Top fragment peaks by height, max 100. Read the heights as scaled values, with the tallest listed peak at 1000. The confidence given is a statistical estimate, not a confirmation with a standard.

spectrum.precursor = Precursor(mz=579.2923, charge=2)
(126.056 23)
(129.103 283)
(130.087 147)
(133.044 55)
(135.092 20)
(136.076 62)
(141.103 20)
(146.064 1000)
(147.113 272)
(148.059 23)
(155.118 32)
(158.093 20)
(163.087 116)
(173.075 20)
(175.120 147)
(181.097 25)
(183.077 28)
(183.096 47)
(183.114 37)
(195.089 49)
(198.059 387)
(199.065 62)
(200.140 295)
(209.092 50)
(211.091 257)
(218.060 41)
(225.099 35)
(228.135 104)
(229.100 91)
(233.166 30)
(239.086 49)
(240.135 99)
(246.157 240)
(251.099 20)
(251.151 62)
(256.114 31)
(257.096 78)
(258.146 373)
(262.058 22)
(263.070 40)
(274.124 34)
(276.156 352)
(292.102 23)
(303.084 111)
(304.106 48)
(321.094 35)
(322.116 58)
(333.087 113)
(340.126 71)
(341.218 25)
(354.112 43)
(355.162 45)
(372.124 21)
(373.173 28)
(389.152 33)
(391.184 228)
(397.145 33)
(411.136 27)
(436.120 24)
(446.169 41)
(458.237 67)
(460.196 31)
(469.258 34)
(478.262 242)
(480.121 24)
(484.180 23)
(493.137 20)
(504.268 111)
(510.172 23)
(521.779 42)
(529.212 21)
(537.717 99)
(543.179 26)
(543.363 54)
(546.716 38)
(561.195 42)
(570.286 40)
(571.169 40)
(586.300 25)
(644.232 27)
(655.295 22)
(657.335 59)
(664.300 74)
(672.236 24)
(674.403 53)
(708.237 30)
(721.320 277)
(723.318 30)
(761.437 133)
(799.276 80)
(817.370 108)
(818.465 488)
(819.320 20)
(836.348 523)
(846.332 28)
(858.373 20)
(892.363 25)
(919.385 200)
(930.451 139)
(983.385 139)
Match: DSHGSMGLVVR
Est. probability: 0.99
Not ruled out: none close
Molecular formula: C47H80N16O16S; Calculated mass: 1156.5659 Da; Precursor error: +3.6 ppm; Intensity explained: 15%; Bond coverage: 8 of 10; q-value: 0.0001; Precursor neutral mass: 1156.570 Da; Residues the ladder does not order: L8-V10
Ion assignments:
158.093: y1-NH3
175.120: y1
322.116: b3-H2O
340.126: b3
397.145: b4
469.258: y9-H2O(2+)
478.262: y9(2+)
484.180: b5
521.779: y10(2+)
543.363: y5
570.286: precursor-H2O(2+)
672.236: b7
674.403: y6
761.437: y7
818.465: y8

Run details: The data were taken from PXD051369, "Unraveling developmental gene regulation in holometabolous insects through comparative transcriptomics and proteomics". Source organism: Bombyx mori. Sample details: material: whole animal; time: pupa, day 3 post-pupation; stage: pupa. The proteins underwent trypsin digestion. Fragmentation by HCD; spectra measured on Orbitrap Exploris 480.